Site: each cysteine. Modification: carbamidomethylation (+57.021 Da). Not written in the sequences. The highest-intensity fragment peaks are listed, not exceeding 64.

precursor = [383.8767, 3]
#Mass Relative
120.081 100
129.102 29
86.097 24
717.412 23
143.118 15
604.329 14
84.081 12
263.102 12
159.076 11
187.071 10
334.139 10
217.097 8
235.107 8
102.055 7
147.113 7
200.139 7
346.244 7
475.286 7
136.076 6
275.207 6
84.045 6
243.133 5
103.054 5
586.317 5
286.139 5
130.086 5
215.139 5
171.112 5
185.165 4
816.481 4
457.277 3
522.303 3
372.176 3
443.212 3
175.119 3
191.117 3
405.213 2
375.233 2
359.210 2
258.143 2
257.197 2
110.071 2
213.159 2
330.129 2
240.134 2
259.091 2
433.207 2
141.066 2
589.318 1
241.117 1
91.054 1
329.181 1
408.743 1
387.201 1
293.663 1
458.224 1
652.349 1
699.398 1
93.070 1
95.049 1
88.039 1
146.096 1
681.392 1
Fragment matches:
  147.113 y1+ +K
  275.207 y2+ +K
  346.244 y3+ +A
  475.286 y4+ +E
  604.329 y5+ +E
  717.412 y6+ +L
  359.210 y6++
  816.481 y7+ +V
  408.743 y7++
  263.102 b2+ +FD
  334.139 b3+ +A
  433.207 b4+ +V
  129.102 y1-H2O+
  130.086 y1-NH3+
  257.197 y2-H2O+
  457.277 y4-H2O+
  586.317 y5-H2O+
  293.663 y5-H2O++
  699.398 y6-H2O+
  235.107 a2+
  405.213 a4+
  143.118 int(AV-CO)
  159.076 int(DA-CO)
  171.112 int(AV)
  185.165 int(VL-CO)
  187.071 int(DA)
  200.139 int(AK)
  213.159 int(VL)
  215.139 int(LE-CO)
  243.133 int(LE)
  259.091 int(EE)
  286.139 int(DAV)
  329.181 int(EAK)
  330.129 int(EEA)
  372.176 int(LEE)
  443.212 int(LEEA)
  458.224 int(EEAK)
  84.045 E-H2O immonium
  84.081 K-NH3 immonium
  86.097 L/I immonium
  88.039 D immonium
  102.055 E immonium
  120.081 F immonium
Interpretation: FDAVLEEAKK (99%)
Modified residues: none
Bond coverage: 8 of 9
Residues whose order the peaks leave open: F1-D2

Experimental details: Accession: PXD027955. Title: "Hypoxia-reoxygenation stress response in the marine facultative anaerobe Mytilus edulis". Species sampled: Mytilus edulis. Protease: trypsin. Acquired on Q Exactive.